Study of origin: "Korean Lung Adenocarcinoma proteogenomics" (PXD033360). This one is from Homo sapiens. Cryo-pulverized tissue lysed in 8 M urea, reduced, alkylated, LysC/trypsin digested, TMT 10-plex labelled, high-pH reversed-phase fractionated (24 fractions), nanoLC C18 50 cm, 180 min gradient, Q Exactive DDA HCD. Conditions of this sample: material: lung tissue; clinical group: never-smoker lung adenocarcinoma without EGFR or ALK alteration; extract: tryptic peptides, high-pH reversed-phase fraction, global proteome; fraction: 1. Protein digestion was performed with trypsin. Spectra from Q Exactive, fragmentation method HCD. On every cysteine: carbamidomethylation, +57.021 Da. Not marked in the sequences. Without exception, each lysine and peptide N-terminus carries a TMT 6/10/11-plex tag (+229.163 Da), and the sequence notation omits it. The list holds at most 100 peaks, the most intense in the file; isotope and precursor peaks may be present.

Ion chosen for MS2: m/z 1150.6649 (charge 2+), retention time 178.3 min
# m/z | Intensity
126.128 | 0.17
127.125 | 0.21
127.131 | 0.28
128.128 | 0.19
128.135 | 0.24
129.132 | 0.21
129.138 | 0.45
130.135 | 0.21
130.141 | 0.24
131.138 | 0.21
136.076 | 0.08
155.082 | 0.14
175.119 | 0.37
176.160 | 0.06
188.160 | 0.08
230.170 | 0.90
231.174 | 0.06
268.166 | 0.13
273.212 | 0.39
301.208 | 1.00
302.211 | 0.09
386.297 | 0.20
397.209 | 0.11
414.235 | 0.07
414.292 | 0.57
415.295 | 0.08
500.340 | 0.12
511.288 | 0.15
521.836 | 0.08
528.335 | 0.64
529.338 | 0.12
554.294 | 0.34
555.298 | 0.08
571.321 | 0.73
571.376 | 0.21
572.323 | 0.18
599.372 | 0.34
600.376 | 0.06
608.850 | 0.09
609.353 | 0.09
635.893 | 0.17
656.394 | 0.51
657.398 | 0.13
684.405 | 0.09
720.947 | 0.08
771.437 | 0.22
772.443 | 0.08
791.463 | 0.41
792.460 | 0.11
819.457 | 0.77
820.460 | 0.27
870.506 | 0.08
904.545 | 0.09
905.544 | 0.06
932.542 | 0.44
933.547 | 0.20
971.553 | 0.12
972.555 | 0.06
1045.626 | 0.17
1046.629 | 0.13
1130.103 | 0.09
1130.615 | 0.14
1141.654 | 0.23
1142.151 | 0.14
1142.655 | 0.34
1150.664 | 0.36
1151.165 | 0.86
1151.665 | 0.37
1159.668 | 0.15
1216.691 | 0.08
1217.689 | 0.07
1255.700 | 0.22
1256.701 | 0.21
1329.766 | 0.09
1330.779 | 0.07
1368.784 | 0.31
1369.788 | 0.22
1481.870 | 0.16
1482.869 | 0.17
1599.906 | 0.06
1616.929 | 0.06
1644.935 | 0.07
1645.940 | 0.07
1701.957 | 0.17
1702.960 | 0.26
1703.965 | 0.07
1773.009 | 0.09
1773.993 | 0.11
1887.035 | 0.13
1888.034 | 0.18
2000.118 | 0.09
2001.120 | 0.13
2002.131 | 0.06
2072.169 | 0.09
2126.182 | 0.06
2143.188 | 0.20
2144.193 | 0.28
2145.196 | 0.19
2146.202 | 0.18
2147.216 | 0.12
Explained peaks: 126.128 is reporter ion, 127.125 is reporter ion, 127.131 is reporter ion, 128.128 is reporter ion, 128.135 is reporter ion, 129.132 is reporter ion, 129.138 is reporter ion, 130.135 is reporter ion, 130.141 is reporter ion, 131.138 is reporter ion, 136.076 is imm Y, 155.082 is PG internal, 175.119 is y1, 230.170 is whole tag, 231.174 is whole tag iso1, 268.166 is IPG internal, 273.212 is a1, 301.208 is b1, 302.211 is b1 iso1, 386.297 is a2, 397.209 is PGLE internal, 414.292 is b2, 415.295 is b2 iso1, 500.340 is a3, 528.335 is b3, 529.338 is b3 iso1, 554.294 is y5-NH3, 555.298 is y5-NH3 iso1, 571.321 is y5, 571.376 is a4, 572.323 is y5 iso1, 599.372 is b4, 600.376 is b4 iso1, 656.394 is b5, 657.398 is b5 iso1, 684.405 is y6, 771.437 is y7, 772.443 is y7 iso1, 791.463 is a6, 792.460 is a6 iso1, 819.457 is b6, 820.460 is b6 iso1, 870.506 is y8, 904.545 is a7, 905.544 is a7 iso1, 932.542 is b7, 933.547 is b7 iso1, 971.553 is y9, 972.555 is y9 iso1, 1045.626 is b8, 1046.629 is b8 iso1, 1141.654 is y11, 1150.664 is p^2, 1151.165 is p^2 iso1, 1151.665 is p^2 iso2, 1159.668 is b9, 1216.691 is b10, 1217.689 is b10 iso1, 1255.700 is y12, 1256.701 is y12 iso1, 1329.766 is b11, 1330.779 is b11 iso1, 1368.784 is y13, 1369.788 is y13 iso1, 1481.870 is y14, 1482.869 is y14 iso1, 1599.906 is b14-NH3, 1616.929 is b14, 1644.935 is y15, 1645.940 is y15 iso1, 1701.957 is y16, 1702.960 is y16 iso1, 1703.965 is y16 iso2, 1887.035 is y18, 1888.034 is y18 iso1, 2000.118 is y19, 2001.120 is y19 iso1, 2002.131 is y19 iso2
Shortlist:
* ALNAGYILNGLTVSIPGLER (confidence 0.99)
Elemental formula: C101[13C]4H175N26[15N]O30 | Precursor mass error: +2.2 ppm | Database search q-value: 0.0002 | Protein match: Coatomer subunit gamma-1 (COPG1, Q9Y678) | Protein positions: 541-560 | Protein's organism: Homo sapiens | Measured neutral mass: 2299.315 Da | Order not fixed by the main ion series: P16-E19